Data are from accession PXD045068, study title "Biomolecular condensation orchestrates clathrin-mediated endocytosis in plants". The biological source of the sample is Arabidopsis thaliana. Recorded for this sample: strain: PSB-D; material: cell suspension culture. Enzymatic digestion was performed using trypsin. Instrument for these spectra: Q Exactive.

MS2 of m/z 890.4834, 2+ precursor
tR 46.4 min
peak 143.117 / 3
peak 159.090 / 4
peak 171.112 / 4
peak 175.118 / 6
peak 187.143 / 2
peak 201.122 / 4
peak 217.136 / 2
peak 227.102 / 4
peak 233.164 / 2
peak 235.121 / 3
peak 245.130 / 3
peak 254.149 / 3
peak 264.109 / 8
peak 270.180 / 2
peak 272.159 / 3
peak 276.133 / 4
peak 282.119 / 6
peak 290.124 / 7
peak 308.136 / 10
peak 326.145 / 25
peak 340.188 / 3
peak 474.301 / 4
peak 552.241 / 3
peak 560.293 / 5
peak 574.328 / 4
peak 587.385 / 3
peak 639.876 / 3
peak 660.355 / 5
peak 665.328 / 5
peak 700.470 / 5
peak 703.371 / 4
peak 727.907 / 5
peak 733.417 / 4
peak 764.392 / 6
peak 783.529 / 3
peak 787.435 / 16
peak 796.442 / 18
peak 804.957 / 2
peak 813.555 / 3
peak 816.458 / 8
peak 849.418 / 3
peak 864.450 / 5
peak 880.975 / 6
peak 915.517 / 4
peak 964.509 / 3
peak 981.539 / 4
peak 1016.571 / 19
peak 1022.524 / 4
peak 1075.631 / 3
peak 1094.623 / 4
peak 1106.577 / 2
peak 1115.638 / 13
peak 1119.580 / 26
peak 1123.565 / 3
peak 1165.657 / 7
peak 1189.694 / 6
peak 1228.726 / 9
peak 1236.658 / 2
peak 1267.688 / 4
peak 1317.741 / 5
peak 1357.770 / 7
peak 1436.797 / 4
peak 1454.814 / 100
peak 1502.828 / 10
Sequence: STHPELVTVIEQALSR
Estimated confidence: firm
Alternatives: nothing close
Mods: none
Formula: C77H130N22O26
Calculated monoisotopic mass: 1778.9527 Da
Matched intensity: 62%
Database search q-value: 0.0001
Observed mass: 1778.952 Da
Residues whose order the peaks leave open: S1-T2, Q12-S15
What each peak is:
peak 143.117 / 3 [unassigned]
peak 159.090 / 4 [unassigned]
peak 171.112 / 4 [unassigned]
peak 175.118 / 6 [y1]
peak 187.143 / 2 [unassigned]
peak 201.122 / 4 [internal VT]
peak 217.136 / 2 [unassigned]
peak 227.102 / 4 [internal PE]
peak 233.164 / 2 [unassigned]
peak 235.121 / 3 [internal HP]
peak 245.130 / 3 [unassigned]
peak 254.149 / 3 [internal ALS-H2O]
peak 264.109 / 8 [unassigned]
peak 270.180 / 2 [unassigned]
peak 272.159 / 3 [internal ALS]
peak 276.133 / 4 [unassigned]
peak 282.119 / 6 [unassigned]
peak 290.124 / 7 [unassigned]
peak 308.136 / 10 [b3-H2O]
peak 326.145 / 25 [b3]
peak 340.188 / 3 [internal PEL]
peak 474.301 / 4 [unassigned]
peak 552.241 / 3 [b5]
peak 560.293 / 5 [unassigned]
peak 574.328 / 4 [y5]
peak 587.385 / 3 [unassigned]
peak 639.876 / 3 [unassigned]
peak 660.355 / 5 [unassigned]
peak 665.328 / 5 [b6]
peak 700.470 / 5 [unassigned]
peak 703.371 / 4 [y6]
peak 727.907 / 5 [y13++]
peak 733.417 / 4 [unassigned]
peak 764.392 / 6 [b7]
peak 783.529 / 3 [unassigned]
peak 787.435 / 16 [y14-H2O++]
peak 796.442 / 18 [y14++]
peak 804.957 / 2 [unassigned]
peak 813.555 / 3 [unassigned]
peak 816.458 / 8 [y7]
peak 849.418 / 3 [unassigned]
peak 864.450 / 5 [unassigned]
peak 880.975 / 6 [unassigned]
peak 915.517 / 4 [y8]
peak 964.509 / 3 [b9]
peak 981.539 / 4 [unassigned]
peak 1016.571 / 19 [y9]
peak 1022.524 / 4 [unassigned]
peak 1075.631 / 3 [unassigned]
peak 1094.623 / 4 [unassigned]
peak 1106.577 / 2 [unassigned]
peak 1115.638 / 13 [y10]
peak 1119.580 / 26 [unassigned]
peak 1123.565 / 3 [unassigned]
peak 1165.657 / 7 [unassigned]
peak 1189.694 / 6 [unassigned]
peak 1228.726 / 9 [y11]
peak 1236.658 / 2 [unassigned]
peak 1267.688 / 4 [unassigned]
peak 1317.741 / 5 [unassigned]
peak 1357.770 / 7 [y12]
peak 1436.797 / 4 [y13-H2O]
peak 1454.814 / 100 [y13]
peak 1502.828 / 10 [unassigned]